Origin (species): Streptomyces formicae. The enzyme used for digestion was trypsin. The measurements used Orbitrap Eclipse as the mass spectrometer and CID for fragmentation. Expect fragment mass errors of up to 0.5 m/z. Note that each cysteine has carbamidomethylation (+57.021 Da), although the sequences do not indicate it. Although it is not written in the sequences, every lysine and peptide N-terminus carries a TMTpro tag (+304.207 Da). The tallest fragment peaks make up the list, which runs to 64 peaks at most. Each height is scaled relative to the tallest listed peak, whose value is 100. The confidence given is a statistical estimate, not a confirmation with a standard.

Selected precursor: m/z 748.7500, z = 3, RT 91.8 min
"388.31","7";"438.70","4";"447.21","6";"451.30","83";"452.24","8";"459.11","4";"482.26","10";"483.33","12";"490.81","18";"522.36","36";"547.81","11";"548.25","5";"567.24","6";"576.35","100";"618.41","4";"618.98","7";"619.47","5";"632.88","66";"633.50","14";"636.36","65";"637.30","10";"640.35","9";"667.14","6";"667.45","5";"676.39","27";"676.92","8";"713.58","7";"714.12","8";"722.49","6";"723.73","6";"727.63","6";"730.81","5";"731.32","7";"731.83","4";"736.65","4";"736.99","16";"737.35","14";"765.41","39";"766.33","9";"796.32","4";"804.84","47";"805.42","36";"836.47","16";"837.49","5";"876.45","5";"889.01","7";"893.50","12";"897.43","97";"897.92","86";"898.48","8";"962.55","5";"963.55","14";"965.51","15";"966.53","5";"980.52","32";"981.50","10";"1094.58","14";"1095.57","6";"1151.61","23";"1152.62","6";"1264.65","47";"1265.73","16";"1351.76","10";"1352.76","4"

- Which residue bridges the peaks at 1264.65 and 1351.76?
  Subtraction gives 87.11, which matches the residue mass of serine (S) (87.03).

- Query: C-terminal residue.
  Lysine (K)

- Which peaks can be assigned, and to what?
  y1 +K = 451.30, y2 +A = 522.36, y4 +EN = 765.41, y5 +Q = 893.50, y5++ = 447.21, y6 +S = 980.52, y6++ = 490.81, y9++ +EGI = 640.35, b5 = 836.47, b6 +E = 965.51, b6++ = 483.33, b7 +E = 1094.58, b8 +G = 1151.61, b9 +I = 1264.65, b9++ = 632.88, b10 +S = 1351.76, b10++ = 676.39, b14++ = 897.43, y5-NH3 = 876.45, y6-H2O = 962.55, y6-NH3 = 963.55, b10-H2O++ = 667.45, b7++ or y7++ = 547.81, y3 or b3 = 636.36, y12++ or b12++ = 804.84, y1 isotope = 452.24, y4 isotope = 766.33, b5 isotope = 837.49, b6 isotope = 966.53, y6 isotope = 981.50, b7 isotope = 1095.57, b8 isotope = 1152.62, b9 isotope = 1265.73, b10 isotope = 1352.76

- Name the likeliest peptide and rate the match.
  IFASIEEGISQENAK
Chance of being right: 99%

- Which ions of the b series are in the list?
  b5, b6, b7, b8, b9, b10 and b14.

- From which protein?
  Nucleotide-binding protein J4032_03605 (J4032_03605, A0ABY3WJK6), residues 93 to 107 (shared; other genes: 1).